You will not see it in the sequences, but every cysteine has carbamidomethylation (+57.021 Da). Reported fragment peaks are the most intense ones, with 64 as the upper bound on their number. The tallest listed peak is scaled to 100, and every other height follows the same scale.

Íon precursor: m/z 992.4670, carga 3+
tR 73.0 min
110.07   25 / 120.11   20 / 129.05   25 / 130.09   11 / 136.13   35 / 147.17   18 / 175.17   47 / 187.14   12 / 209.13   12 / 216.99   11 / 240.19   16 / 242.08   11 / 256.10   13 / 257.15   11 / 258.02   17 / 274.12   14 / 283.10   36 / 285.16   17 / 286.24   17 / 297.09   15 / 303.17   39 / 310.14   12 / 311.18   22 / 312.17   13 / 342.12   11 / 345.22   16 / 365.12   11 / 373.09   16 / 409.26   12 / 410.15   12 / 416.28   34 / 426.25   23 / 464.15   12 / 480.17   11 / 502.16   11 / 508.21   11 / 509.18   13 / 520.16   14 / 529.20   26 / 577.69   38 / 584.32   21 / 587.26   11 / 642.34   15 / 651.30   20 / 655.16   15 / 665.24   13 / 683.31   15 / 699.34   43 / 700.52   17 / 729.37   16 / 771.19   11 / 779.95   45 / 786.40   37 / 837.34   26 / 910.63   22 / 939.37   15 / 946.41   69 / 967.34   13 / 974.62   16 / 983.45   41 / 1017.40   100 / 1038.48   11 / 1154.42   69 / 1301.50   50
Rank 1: NVFTDEQIEKLEEVFHASMFDYQR - 0.90
Precursor mass error: -0.5 ppm; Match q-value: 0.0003; Order not fixed by the main ion series: N1-V14, S18-Y22
Fragment matches:
y8 1017.40
y7 946.41
y9 1154.42
y10 1301.50
y1 175.17
y2 303.17
y9++ 577.69
imm. Y 136.13
imm. H 110.07
imm. F 120.11
y10++ 651.30
y2-NH3 286.24
y2-H2O 285.16
y8++ 509.18

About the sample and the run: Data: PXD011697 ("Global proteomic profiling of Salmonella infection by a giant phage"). The sample is from Salmonella phage SPN3US. Conditions of this sample: material: cells; medium: M9CA medium with glucose. Proteins were subjected to digestion with trypsin. Source instrument: Orbitrap Fusion Lumos. Fragment masses are of low resolution, good to about 0.5 m/z.